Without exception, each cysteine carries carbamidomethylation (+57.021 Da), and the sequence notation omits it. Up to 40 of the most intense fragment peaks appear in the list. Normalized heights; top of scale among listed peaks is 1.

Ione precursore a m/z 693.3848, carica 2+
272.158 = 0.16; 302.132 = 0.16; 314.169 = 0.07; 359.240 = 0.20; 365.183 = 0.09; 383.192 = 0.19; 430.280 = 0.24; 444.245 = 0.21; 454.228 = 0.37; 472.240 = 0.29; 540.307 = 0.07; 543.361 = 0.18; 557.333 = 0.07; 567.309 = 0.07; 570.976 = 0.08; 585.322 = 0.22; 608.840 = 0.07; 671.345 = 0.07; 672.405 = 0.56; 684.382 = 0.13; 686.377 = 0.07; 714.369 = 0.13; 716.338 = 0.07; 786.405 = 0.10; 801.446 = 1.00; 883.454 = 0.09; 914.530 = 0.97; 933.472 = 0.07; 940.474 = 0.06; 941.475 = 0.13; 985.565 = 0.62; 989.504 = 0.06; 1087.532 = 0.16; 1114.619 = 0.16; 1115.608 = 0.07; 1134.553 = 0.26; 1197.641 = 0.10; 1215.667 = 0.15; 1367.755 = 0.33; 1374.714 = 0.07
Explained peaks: y3 at 359.240, y4 at 430.280, y5 at 543.361, y6 at 672.405, y7 at 801.446, y8 at 914.530, y9 at 985.565, y10 at 1114.619, y11 at 1215.667, b3 at 272.158, b5 at 472.240, b6 at 585.322, b7 at 714.369, y11-H2O at 1197.641, b4-H2O at 383.192, b5-H2O at 454.228, b6-H2O at 567.309, a5 at 444.245, a6 at 557.333, p-H2O^2 at 684.382, int. TEA at 302.132, int. EAI at 314.169
Possible peptides: {"GLTEAIEEIAALR": 0.99}
Formula: C60H104N16O21 | Calculated mass: 1384.7562 Da | Error: -0.8 ppm | Explained intensity: 77% | Backbone bonds with an ion: 9 of 12 | Precursor neutral mass: 1384.755 Da | Order not shown by the fragments: G1-L2, A11-R13

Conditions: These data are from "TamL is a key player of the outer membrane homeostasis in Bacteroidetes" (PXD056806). Taxonomy: Flavobacterium johnsoniae. Sample conditions: medium: CYE medium. Proteins were subjected to digestion with trypsin. The spectra were recorded on timsTOF Pro.